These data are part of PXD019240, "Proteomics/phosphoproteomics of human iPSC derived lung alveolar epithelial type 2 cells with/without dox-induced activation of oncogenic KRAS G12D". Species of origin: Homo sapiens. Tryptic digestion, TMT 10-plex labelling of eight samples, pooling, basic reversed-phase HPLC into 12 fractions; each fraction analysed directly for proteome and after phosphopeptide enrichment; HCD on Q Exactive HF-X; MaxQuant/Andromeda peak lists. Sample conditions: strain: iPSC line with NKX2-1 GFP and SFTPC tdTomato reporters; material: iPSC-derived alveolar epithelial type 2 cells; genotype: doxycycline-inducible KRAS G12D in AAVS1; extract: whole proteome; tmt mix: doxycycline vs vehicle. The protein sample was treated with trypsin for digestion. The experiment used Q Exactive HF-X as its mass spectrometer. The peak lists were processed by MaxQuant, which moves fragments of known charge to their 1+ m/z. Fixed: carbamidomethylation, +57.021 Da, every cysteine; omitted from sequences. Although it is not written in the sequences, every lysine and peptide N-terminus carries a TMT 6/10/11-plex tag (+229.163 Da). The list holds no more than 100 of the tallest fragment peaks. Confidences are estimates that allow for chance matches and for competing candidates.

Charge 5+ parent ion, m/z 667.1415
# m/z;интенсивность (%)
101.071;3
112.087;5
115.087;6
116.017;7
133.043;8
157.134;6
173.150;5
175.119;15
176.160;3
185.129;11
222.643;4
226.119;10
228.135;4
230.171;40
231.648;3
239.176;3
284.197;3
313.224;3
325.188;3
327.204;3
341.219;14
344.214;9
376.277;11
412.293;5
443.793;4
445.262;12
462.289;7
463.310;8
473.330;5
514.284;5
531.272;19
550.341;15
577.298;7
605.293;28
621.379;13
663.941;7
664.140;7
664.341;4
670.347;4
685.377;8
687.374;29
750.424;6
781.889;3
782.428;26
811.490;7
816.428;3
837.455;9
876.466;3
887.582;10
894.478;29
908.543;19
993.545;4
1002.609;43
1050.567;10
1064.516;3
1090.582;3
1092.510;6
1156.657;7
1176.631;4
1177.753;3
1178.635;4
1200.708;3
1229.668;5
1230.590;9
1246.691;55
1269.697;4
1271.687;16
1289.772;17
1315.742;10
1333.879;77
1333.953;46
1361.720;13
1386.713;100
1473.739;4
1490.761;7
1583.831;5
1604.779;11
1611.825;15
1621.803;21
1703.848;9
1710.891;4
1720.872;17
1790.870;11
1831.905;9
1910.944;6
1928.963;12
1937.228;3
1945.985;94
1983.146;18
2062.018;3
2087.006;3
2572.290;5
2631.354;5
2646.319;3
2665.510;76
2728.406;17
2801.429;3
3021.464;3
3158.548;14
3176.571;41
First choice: NTCPPKDDPQVMEDKSDRPVCR - high, 99%
Mods: only the fixed ones; Calculated monoisotopic mass: 3330.6728 Da; Explained intensity: 47%; Bonds covered: 14 of 21; Species: Homo sapiens; Neutral mass: 3330.671 Da
Assignments:
- immonium Q, 101.071
- immonium R-NH3, 112.087
- immonium C(cam), 133.043
- y1, 175.119
- whole tag, 230.171
- int(PQV), 325.188
- b1, 344.214
- b2, 445.262
- y4, 531.272
- a3, 577.298
- b3, 605.293
- y5-NH3, 670.347
- int(PKDD), 685.377
- y5, 687.374
- int(PPKDD), 782.428
- b6, 1156.657
- y8-NH3, 1229.668
- y8, 1246.691
- b7, 1271.687
- y9, 1361.720
- b8, 1386.713
- y10-NH3, 1473.739
- y10, 1490.761
- a10, 1583.831
- y11-NH3, 1604.779
- b10, 1611.825
- y11, 1621.803
- y12-NH3, 1703.848
- b11, 1710.891
- y12, 1720.872
- y13-NH3, 1831.905
- y14-NH3, 1928.963
- y14, 1945.985
- b18, 2801.429